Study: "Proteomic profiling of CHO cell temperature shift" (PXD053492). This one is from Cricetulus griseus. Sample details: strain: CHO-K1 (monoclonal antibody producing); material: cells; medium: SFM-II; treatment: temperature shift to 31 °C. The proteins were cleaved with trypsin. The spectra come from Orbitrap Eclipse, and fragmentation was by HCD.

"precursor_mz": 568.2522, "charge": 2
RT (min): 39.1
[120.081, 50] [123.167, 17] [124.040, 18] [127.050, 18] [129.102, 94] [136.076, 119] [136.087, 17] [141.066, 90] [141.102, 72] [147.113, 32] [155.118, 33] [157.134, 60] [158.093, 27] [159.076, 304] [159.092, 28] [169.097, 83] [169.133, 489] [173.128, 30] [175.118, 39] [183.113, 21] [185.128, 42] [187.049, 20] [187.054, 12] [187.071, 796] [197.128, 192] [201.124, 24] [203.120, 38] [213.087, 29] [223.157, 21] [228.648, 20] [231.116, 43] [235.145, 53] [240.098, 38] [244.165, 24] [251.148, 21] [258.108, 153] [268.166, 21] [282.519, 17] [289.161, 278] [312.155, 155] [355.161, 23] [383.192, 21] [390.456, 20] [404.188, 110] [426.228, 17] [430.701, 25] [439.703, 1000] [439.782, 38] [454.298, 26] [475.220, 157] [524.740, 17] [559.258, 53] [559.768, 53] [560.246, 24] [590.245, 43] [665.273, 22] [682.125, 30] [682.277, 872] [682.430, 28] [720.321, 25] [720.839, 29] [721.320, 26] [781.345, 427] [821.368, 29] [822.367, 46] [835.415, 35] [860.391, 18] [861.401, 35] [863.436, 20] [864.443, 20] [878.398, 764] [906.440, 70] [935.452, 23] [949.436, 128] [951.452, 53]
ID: GEAPVDYDGGR (very strong, 99%)
Elemental formula: C47H70N14O19 | Precursor error: -3.8 ppm | Share of listed intensity explained: 80% | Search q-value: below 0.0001 | Precursor neutral mass: 1134.490 Da | Residues the ladder does not order: G1-E2, D6-Y7
Annotation: y8++ 439.70, y6 682.28, b2 187.07, y8 878.40, internal PV-CO 169.13, y7 781.35, a2 159.08, y3 289.16, internal PV 197.13, y9++ 475.22, internal PVD 312.16, b3 258.11, y9 949.44, Imm-Y 136.08, y4 404.19, internal AP 169.10, internal AP-CO 141.10, internal PVDYD 590.25, y1 175.12, b3-H2O 240.10, y1-NH3 158.09, y8-H2O++ 430.70, b4 355.16, internal APVD 383.19, internal APV 268.17, y8-H2O 860.39